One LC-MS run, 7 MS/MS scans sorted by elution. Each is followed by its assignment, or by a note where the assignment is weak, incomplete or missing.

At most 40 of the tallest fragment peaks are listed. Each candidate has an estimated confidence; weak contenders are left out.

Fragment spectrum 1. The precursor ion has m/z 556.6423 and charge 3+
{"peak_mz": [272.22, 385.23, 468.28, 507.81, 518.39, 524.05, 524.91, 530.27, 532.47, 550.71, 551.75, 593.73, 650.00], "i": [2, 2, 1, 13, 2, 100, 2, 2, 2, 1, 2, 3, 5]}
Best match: [TMT6plex]-LK[TMT6plex]SEADT[Phospho]LPR, probability 0.80; else [TMT6plex]-LK[TMT6plex]S[Phospho]EADTLPR, probability 0.10
The site of the modification is ambiguous.
Taxon: Mus musculus
Neutral mass: 1666.905 Da
Peak labels under the best match:
468.28 y4-H3PO4
524.05 precursor-H3PO4+++
593.73 b7-H3PO4++
650.00 b8-H3PO4++

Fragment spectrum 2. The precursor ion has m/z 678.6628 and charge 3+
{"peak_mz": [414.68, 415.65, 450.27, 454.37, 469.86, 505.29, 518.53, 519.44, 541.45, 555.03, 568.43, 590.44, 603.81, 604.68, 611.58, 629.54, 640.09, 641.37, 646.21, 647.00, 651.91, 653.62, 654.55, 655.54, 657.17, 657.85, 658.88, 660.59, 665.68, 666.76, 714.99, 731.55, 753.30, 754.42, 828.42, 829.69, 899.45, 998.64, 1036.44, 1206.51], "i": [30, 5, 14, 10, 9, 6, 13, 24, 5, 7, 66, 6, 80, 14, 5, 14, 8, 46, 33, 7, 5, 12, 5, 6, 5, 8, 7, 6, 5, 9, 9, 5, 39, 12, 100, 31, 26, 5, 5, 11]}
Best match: [TMT6plex]-STS[Phospho]PAPADVAPAQEDLR, probability 0.70; else [TMT6plex]-S[Phospho]TSPAPADVAPAQEDLR, probability 0.10; else [TMT6plex]-ST[Phospho]SPAPADVAPAQEDLR, probability 0.10
The site of the modification is ambiguous.
Taxon: Mus musculus
Neutral mass: 2032.967 Da
Peak labels under the best match:
414.68 y7++
450.27 y8++
469.86 b8-H3PO4++
518.53 b8++
519.44 b9-H3PO4++
555.03 b10-H3PO4++
568.43 b9++
603.81 b10++
641.37 y12++
646.21 precursor-H3PO4+++
655.54 b5-H3PO4
731.55 y6
753.30 b5
754.42 b5 13C
828.42 y7
899.45 y8
998.64 y9
1036.44 b8
1206.51 b10

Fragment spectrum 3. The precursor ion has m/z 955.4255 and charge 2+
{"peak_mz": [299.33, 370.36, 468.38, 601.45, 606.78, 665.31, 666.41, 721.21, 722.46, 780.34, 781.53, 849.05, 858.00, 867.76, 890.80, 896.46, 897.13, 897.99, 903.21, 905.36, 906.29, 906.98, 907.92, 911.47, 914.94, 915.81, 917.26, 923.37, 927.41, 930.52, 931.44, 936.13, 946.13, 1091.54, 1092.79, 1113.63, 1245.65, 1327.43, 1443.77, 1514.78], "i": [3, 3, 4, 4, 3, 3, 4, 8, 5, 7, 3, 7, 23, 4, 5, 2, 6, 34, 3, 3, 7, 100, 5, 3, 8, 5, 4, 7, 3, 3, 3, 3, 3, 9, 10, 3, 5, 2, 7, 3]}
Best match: [TMT6plex]-S[Phospho]APSS[Phospho]PTLDC[Carbamidomethyl]EK[TMT6plex], probability 0.65; else [TMT6plex]-S[Phospho]APS[Phospho]SPTLDC[Carbamidomethyl]EK[TMT6plex], probability 0.15; else [TMT6plex]-SAPS[Phospho]S[Phospho]PTLDC[Carbamidomethyl]EK[TMT6plex], probability 0.10
The site of the modification is ambiguous.
Taxon: Mus musculus
Neutral mass: 1908.836 Da
Peak labels under the best match:
370.36 b2-H3PO4
665.31 y3
721.21 b5-H3PO4
780.34 y4
781.53 y4 13C
1091.54 y7

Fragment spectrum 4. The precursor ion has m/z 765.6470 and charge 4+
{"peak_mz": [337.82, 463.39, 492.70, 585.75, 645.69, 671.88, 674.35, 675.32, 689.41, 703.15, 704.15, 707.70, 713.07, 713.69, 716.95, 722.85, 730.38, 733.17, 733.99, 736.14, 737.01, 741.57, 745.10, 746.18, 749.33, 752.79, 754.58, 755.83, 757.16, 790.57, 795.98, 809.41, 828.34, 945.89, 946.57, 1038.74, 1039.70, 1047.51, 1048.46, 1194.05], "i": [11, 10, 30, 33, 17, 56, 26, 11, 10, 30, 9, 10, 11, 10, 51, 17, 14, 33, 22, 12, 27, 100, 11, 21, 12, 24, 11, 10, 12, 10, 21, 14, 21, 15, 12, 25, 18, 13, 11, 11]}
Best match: [TMT6plex]-RS[Phospho]SDGGDGEGSELVK[TMT6plex]PLYPSNK[TMT6plex], probability 0.40; else [TMT6plex]-RSS[Phospho]DGGDGEGSELVK[TMT6plex]PLYPSNK[TMT6plex], probability 0.40; else [TMT6plex]-RSSDGGDGEGS[Phospho]ELVK[TMT6plex]PLYPSNK[TMT6plex], probability 0.10
The site of the modification is ambiguous.
Taxon: Mus musculus
Neutral mass: 3058.559 Da
Peak labels under the best match:
337.82 y4++
492.70 b7++
585.75 b9++
671.88 b15+++
674.35 y4
675.32 y4 13C
703.15 y8++
741.57 precursor-H3PO4++++
828.34 b14++
945.89 y13++
1038.74 y15++
1047.51 y7
1194.05 b18++

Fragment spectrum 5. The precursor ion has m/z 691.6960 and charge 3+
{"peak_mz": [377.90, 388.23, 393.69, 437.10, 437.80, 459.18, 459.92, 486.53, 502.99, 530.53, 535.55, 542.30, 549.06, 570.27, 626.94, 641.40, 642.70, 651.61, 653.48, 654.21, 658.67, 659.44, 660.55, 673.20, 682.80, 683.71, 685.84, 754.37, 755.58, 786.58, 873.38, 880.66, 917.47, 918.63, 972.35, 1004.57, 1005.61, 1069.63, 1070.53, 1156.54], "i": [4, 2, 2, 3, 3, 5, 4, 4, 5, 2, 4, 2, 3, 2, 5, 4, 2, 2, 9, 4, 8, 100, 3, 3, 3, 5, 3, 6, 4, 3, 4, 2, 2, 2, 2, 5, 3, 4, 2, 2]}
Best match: [TMT6plex]-SPQVLYSPVSPLS[Phospho]PHR, probability 0.95
PTMs: a TMT 6/10/11-plex tag on the N-terminus and phosphorylation on S13
Elemental formula: C88[13C]4H147N23[15N]O28P
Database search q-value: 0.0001
Taxon: Mus musculus
Neutral mass: 2072.066 Da
Order not shown by the fragments: S1-Q3, P8-V9, P11-R16
Peak labels:
388.23 y7-H3PO4++
393.69 y6++
542.30 b3
641.40 b4
659.44 precursor-H3PO4+++
754.37 b5
873.38 y7
917.47 b6
1004.57 b7
1005.61 b7 13C
1069.63 y9
1070.53 y9 13C
1156.54 y10

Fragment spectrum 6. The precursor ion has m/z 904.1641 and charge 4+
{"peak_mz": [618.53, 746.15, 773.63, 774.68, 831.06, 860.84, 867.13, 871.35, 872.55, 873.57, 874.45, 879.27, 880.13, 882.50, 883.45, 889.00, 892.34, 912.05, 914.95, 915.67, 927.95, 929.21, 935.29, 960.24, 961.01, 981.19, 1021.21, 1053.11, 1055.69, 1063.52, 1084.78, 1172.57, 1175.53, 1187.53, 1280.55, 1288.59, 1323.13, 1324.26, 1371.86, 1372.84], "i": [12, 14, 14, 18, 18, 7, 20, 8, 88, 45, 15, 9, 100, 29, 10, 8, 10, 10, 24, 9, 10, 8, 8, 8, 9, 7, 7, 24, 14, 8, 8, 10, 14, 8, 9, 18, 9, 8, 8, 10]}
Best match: [TMT6plex]-ATIEEVPS[Phospho]EDEGEDAADGVEDLDHYELK[TMT6plex], probability 0.90
PTMs: a TMT 6/10/11-plex tag on the N-terminus, phosphorylation on S8 and a TMT 6/10/11-plex tag on K28
Elemental formula: C145[13C]8H236N33[15N]2O63P
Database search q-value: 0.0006
Taxon: Mus musculus
Neutral mass: 3612.627 Da
Order not shown by the fragments: A1-E5, S8-E9, D10-E11, G12-E13, D14-A15, A16-Y25, E26-K28
Peak labels:
618.53 y3
773.63 b5
867.13 y13++
872.55 b6
873.57 b6 13C
880.13 precursor-H3PO4++++
914.95 y22+++
927.95 b16-H3PO4++
960.24 y15++
1053.11 y17++
1175.53 y19++
1323.13 y21++
1371.86 y22++

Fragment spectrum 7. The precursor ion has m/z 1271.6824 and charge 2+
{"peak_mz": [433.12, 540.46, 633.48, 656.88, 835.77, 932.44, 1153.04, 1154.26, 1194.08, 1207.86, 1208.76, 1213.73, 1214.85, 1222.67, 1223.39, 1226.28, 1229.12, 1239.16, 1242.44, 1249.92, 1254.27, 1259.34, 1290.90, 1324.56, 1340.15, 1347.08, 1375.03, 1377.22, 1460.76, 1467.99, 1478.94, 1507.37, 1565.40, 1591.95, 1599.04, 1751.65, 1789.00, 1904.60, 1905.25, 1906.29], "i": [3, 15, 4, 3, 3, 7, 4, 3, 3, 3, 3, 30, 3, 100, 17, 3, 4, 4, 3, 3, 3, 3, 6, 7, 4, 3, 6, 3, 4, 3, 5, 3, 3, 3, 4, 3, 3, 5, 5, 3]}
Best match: [TMT6plex]-QLS[Phospho]PESLGTLQFGELSLGK[TMT6plex], probability 0.75; else [TMT6plex]-QLSPES[Phospho]LGTLQFGELSLGK[TMT6plex], probability 0.10
The site of the modification is ambiguous.
Taxon: Mus musculus
Neutral mass: 2541.350 Da
Peak labels under the best match:
540.46 b3-H3PO4
633.48 y4
932.44 y7
1207.86 y9
1460.76 y12-H2O
1478.94 y12
1591.95 y13
1905.25 y16
1906.29 y16 13C

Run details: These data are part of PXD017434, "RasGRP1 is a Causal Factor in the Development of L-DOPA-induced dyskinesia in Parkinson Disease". The sample was taken from Mus musculus. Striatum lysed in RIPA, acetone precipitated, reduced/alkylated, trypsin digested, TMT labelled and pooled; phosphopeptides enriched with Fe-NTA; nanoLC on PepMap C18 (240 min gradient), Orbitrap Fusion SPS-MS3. Proteolytic enzyme: trypsin. Fragmentation: CID; instrument: Orbitrap Fusion. Fragment masses are of low resolution, good to about 0.5 m/z.